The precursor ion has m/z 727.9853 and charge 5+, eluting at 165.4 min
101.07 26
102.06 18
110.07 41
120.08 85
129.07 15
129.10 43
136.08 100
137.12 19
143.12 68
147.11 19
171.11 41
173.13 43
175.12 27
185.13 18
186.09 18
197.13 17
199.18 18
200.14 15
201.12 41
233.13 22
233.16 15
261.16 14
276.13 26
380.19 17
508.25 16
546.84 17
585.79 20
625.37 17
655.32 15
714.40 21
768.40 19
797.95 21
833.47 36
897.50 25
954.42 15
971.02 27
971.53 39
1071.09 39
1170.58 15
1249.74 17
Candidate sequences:
  AVTGYTDPYTGQQISLFQAMQKDLIVREHGIR (0.90)
Mods: none; Chemical formula: C161H255N45O49S; Matched intensity: 72%; Cleavages seen: 8 of 31; Protein: Epiplakin (EPPK1, P58107); Species: Homo sapiens; Neutral mass: 3634.890 Da
Assignments: 101.07 [imm(Q)], 102.06 [imm(E)], 110.07 [imm(H)], 120.08 [imm(F)], 136.08 [imm(Y)], 143.12 [a2], 171.11 [b2], 173.13 [internal VT-CO], 175.12 [y1], 186.09 [internal GQ], 201.12 [internal VT], 233.13 [y4-NH3++], 233.16 [internal LF-CO], 261.16 [internal LF], 276.13 [internal FQ], 546.84 [y9++], 714.40 [y18+++], 797.95 [y13++], 833.47 [y14++], 897.50 [y15++], 971.02 [y16++], 971.53 [y16++ 13C], 1071.09 [y18++]

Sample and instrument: Sampled organism(s): Homo sapiens. Recorded for this sample: material: breast tumour tissue (FFPE) spiked with super-SILAC mix. Digestion: trypsin. Dissociation method: HCD.